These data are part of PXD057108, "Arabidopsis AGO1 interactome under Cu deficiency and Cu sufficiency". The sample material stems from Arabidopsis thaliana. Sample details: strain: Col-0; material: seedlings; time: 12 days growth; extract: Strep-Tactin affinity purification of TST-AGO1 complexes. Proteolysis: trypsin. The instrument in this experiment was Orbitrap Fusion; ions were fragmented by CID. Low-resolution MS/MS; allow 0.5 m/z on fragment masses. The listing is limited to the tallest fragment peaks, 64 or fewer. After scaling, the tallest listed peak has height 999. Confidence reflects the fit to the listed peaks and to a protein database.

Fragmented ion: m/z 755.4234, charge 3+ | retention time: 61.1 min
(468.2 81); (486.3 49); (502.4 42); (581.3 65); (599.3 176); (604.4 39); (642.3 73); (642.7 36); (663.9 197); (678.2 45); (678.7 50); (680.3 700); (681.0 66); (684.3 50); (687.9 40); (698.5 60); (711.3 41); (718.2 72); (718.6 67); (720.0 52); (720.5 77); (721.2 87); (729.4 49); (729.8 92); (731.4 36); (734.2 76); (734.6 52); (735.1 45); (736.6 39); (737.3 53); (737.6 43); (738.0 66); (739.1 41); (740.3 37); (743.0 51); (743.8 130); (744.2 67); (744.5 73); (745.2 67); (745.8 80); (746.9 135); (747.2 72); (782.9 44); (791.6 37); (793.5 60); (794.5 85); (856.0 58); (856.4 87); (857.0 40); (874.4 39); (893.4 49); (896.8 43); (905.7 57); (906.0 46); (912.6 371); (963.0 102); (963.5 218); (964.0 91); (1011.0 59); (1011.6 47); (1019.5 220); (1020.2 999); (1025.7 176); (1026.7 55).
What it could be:
* LILDVEDFKNGKVDTAFIVK	0.90
Molecular formula: C105H170N24O31
Mass error: +0.9 ppm
Explained intensity: 18%
Cleavages seen: 4 of 19
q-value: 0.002
Peak annotations: 793.5: y7, 856.4: y15 2+, 963.0: y17 2+, 1019.5: y18 2+, 680.3: y18 3+